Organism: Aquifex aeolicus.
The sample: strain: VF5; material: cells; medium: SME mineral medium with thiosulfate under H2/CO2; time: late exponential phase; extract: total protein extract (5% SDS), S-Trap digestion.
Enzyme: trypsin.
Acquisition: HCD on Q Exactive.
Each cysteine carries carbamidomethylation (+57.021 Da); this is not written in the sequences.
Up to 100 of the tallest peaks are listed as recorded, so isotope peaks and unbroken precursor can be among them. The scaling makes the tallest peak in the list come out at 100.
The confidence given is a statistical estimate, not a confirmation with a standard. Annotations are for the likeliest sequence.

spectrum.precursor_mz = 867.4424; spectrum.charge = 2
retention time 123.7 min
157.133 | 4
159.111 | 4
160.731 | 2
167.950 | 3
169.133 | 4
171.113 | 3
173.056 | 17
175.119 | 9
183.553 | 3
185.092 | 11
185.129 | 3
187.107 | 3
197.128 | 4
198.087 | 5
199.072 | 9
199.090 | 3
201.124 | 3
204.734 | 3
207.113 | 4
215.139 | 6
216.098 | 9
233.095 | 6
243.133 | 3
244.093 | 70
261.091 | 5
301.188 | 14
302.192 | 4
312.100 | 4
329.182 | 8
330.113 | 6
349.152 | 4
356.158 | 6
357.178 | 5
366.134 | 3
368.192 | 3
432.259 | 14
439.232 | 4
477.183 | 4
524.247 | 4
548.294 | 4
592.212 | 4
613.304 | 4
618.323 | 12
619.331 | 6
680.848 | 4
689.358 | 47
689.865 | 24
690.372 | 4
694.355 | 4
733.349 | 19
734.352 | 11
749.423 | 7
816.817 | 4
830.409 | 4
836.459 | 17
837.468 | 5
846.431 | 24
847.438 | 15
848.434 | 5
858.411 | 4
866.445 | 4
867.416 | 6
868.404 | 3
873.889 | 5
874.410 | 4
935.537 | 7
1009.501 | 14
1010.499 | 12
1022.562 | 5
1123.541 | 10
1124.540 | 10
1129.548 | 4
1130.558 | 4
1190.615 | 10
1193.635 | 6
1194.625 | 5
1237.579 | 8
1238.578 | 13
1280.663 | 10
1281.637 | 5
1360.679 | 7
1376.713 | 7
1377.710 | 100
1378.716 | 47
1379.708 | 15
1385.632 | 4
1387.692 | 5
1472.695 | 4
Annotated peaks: 175.12: y1 +R, 749.42: y6, 836.46: y7 +S, 935.54: y8 +V, 1022.56: y9 +S, 1193.64: y11 +GN, 1280.66: y12 +S, 1377.71: y13 +P, 689.36: y13(2+), 173.06: b2 +DG, 244.09: b3 +A, 357.18: b4 +I, 1360.68: y13-17, 680.85: y13-17(2+), 216.10: a3, 329.18: a4, 157.13: internal AI-28, 159.11: internal SV-28, 185.09: internal PS, 185.13: internal AI, 187.11: internal SV, 349.15: internal AYN, 356.16: internal PSGN, 689.87: y13(2+)+i, 690.37: y13(2+)+2i, 837.47: y7+i, 1378.72: y13+i, 1379.71: y13+2i
Leading candidate: DGAIPSGNSVSAYNLIR
Chance of being right: 99%
Calculated monoisotopic mass: 1732.8744 Da
Error: -2.4 ppm
Explained intensity: 55%
Cleavages seen: 10 of 16
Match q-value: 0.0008
From protein: Spermatogenesis-associated protein 20-like TRX domain-containing protein (aq_2146, O67902)
Protein positions: 547-563
Taxon: Aquifex aeolicus
Precursor neutral mass: 1732.870 Da